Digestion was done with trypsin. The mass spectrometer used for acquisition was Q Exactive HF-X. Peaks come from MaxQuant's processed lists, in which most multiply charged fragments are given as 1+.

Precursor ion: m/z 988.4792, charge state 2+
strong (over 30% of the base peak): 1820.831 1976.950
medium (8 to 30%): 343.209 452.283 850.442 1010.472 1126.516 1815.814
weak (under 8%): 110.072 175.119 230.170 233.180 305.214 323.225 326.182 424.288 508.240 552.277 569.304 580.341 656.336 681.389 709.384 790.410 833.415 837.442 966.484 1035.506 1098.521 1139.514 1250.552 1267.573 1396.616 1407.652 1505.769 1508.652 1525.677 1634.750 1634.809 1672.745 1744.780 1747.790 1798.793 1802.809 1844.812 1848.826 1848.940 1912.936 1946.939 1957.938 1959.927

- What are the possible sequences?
  (+304.21)-FQEQEC(+57.02)PPSPEPAR
Probability: 0.99

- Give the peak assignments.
  175.119 = y1, 343.209 = y3, 569.304 = y5, 656.336 = y6, 850.442 = y8, 1010.472 = y9, 1139.514 = y10, 1267.573 = y11, 1396.616 = y12, 452.283 = b1, 580.341 = b2, 709.384 = b3, 837.442 = b4, 966.484 = b5, 1126.516 = b6, 1407.652 = b9, 326.182 = y3-NH3, 552.277 = y5-NH3, 833.415 = y8-NH3, 1250.552 = y11-NH3, 424.288 = a1, 681.389 = a3, 1098.521 = a6, 508.240 = int(PPSPE), 305.214 = cleaved tag

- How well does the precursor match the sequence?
  Calculation gives m/z 988.4788, hence an error of +0.4 ppm.

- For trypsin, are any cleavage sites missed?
  No missed sites.

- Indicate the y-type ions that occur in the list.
  y1, y3, y5, y6, y8, y9, y10, y11 and y12.

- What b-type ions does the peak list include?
  b1, b2, b3, b4, b5, b6 and b9.